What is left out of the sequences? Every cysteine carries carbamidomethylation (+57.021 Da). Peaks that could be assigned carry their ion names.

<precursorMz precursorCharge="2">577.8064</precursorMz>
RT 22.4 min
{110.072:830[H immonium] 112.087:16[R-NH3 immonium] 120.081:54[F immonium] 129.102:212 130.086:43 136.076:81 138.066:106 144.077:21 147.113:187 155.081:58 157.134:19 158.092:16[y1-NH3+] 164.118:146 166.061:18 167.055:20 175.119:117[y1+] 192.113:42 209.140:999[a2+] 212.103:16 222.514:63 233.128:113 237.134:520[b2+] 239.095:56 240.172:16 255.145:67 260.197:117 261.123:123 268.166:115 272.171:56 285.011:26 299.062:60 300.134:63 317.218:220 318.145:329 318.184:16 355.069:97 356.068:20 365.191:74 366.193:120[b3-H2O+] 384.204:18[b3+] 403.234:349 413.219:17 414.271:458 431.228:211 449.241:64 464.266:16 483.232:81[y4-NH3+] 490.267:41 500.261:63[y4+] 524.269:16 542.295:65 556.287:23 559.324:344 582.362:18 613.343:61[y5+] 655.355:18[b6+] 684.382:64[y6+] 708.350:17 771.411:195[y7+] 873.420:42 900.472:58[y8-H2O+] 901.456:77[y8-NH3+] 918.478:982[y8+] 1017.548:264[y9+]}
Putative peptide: HVFSAIHSTR, 99%
Calculated mass: 1153.5992 Da
Precursor error: -0.9 ppm
Bond coverage: 7 of 9
Taxon: Homo sapiens
Observed mass: 1153.598 Da

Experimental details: This sample is of Homo sapiens origin. Recorded for this sample: material: liver tissue; method: LC-MS/MS, Q Exactive HF. Protease for the digest: trypsin. MS/MS fragmentation: HCD.